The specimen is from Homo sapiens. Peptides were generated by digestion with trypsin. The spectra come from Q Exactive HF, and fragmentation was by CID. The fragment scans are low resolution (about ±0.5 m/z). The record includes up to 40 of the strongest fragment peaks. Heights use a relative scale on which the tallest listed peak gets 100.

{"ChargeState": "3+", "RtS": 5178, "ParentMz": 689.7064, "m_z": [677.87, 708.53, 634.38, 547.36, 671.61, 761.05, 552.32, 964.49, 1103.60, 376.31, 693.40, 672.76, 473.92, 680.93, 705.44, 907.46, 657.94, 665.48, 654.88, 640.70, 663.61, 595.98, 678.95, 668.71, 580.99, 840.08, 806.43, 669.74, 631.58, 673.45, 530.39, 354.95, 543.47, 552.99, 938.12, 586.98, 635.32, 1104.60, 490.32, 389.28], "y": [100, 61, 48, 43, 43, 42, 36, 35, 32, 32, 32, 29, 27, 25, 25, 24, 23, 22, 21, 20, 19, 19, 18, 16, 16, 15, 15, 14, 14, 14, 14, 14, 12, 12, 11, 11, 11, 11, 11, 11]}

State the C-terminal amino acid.
Arginine (R).

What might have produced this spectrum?
[+304.2071]-APGYPSSPVTTASGTTLR (99%)

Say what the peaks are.
376.31,b1
389.28,y3
490.32,y4
530.39,b3
543.47,y11-H2O++
547.36,y5
552.32,y11++
580.99,b9++
586.98,y12-H2O++
595.98,y12++
631.58,b10++
634.38,y6
635.32,y6 isotope
693.40,b4
705.44,y7
708.53,b12-H2O++
761.05,b13++
806.43,y8
840.08,b15++
907.46,y9
938.12,b17-H2O++
964.49,b7
1103.60,y11
1104.60,y11 isotope

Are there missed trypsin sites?
None present.

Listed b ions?
b1, b3, b4, b7, b9, b10, b13 and b15.

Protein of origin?
Chromodomain-helicase-DNA-binding protein 8 (CHD8, Q9HCK8), residues 2513 to 2530.